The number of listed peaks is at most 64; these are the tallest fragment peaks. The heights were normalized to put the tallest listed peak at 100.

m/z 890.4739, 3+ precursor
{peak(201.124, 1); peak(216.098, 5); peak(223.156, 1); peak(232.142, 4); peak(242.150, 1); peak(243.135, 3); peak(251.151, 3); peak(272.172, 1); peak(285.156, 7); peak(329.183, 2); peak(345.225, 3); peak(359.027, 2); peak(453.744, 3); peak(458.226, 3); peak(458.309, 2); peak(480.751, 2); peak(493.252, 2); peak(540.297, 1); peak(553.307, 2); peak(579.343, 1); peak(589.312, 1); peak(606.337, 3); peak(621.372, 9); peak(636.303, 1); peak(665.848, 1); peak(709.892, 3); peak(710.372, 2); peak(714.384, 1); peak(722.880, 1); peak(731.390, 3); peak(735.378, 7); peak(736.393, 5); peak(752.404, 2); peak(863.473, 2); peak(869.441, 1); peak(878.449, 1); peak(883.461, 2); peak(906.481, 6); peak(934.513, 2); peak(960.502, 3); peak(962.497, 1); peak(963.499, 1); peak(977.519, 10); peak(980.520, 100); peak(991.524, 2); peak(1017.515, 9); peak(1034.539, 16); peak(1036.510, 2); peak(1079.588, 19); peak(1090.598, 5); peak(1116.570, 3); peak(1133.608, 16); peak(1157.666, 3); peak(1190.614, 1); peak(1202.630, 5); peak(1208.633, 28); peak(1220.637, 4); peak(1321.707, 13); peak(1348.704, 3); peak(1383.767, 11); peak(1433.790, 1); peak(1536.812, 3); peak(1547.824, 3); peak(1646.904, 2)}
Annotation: SQ internal 216.098, a2 223.156, y2 232.142, QL internal 242.150, LE internal 243.135, b2 251.151, SQL internal 329.183, y3 345.225, b7++ 453.744, SQLE internal 458.226, y4 458.309, b8-NH3++ 480.751, b4 493.252, y9++ 540.297, b5-NH3 589.312, b5 606.337, y5 621.372, PFDYL internal 636.303, b12-H2O++ 665.848, b13-NH3++ 722.880, b13++ 731.390, b6 735.378, y6 736.393, y7 883.461, b7 906.481, b8-NH3 960.502, y8-NH3 963.499, b8 977.519, y8 980.520, b9-NH3 1017.515, b9 1034.539, y9 1079.588, b10-NH3 1116.570, b10 1133.608, y10-H2O 1190.614, b11-H2O 1202.630, y10 1208.633, b11 1220.637, y11 1321.707, b12 1348.704, y13 1536.812
Best match: HINQLEK(+43.01)AGVSQLEVPFDYLIGR
Posterior probability: 90%
Modified residues: carbamylation on K7
Elemental formula: C120H189N33O36
Calculated mass: 2668.3973 Da

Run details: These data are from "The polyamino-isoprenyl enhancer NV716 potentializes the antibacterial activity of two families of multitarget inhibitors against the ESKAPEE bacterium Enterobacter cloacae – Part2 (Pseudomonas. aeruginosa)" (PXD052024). The material is from Pseudomonas aeruginosa BWHPSA046. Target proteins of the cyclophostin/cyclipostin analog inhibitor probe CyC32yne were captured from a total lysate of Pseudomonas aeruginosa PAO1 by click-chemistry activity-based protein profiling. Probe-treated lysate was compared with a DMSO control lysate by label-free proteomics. Experimental condition: strain: PAO1; material: total cell lysate; extract: streptavidin enrichment of desthiobiotin-clicked proteins. Protease: trypsin. Source instrument: Q Exactive Plus. Fragment m/z values are singly charged equivalents where a charge could be assigned, and as recorded otherwise.